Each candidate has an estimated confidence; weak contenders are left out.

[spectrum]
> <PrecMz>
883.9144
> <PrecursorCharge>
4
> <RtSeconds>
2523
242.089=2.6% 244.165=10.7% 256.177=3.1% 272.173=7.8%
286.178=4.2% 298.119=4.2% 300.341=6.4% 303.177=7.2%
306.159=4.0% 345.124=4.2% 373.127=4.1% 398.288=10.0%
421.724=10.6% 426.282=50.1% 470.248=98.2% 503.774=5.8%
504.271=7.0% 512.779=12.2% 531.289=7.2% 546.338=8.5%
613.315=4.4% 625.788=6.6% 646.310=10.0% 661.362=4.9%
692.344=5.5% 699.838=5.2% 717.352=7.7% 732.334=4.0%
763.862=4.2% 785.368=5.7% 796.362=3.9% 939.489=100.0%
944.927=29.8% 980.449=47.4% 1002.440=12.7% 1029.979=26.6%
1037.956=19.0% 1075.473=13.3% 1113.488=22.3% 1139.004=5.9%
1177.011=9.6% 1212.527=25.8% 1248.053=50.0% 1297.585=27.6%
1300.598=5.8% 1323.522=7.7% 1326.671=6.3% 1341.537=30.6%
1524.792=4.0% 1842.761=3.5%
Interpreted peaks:
m/z 646.310: y6
m/z 421.724: y8^2 +PV
m/z 939.489: y9 +P
m/z 470.248: y9^2
m/z 1177.011: b23^2
m/z 1212.527: b24^2 +A
m/z 1248.053: b25^2 +A
m/z 1297.585: b26^2 +V
m/z 1075.473: b21-17^2
Sequence: ASGDDSQSRLPEGPSIEDHTSEGAAVPPVSSHSTK
Probability correct: 0.60
Not ruled out: another sequence or form (0.40)
Observed mass: 3531.628 Da

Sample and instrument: The biological material was derived from Mus musculus. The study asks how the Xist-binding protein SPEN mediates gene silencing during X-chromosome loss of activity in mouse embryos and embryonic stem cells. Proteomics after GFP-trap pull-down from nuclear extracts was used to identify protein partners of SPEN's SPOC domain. Sample details: material: nuclear extract; extract: GFP-trap immunoprecipitate. Peptides were produced with trypsin as the protease. Fragmentation by HCD; spectra measured on Q Exactive HF-X.